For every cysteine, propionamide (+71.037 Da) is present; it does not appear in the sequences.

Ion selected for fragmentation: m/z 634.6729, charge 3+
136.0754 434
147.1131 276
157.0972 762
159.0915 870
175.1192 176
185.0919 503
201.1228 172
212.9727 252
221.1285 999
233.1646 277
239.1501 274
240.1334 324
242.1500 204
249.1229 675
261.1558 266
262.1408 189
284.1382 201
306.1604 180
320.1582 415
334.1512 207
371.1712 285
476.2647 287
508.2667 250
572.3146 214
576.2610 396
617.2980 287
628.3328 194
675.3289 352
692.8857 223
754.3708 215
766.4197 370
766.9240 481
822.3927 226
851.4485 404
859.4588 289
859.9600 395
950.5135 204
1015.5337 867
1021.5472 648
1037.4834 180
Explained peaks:
y1 147.1131
a2 157.0972
W immonium 159.0915
b2 185.0919
y2 262.1408
b3 371.1712
y4 476.2647
y9++ 508.2667
y10++ 572.3146
y12++ 692.8857
y13++ 766.4197
y13++ iso1 766.9240
y14++ 859.4588
y14++ iso1 859.9600
y9 1015.5337
Call: SPWFIQKPEDVVTLDK (confidence 99%)
Molecular formula: C89H136N20O26
Error: +1.8 ppm
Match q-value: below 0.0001
Protein match: Constitutive coactivator of peroxisome proliferator-activated receptor gamma (FAM120B, A6QNT4)
Protein's organism: Bos taurus
Precursor neutral mass: 1900.997 Da
Stretches of unproven order: S1-P2, I5-Q6, P8-V12, T13-L14

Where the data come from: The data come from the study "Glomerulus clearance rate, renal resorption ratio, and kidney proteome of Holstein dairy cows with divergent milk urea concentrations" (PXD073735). organism=Bos taurus. Experimental condition: strain: German Holstein; material: kidney cortex and medulla; medium: total mixed ration, 15% crude protein. Peptides were produced with trypsin as the protease. The instrument in this experiment was Q Exactive HF.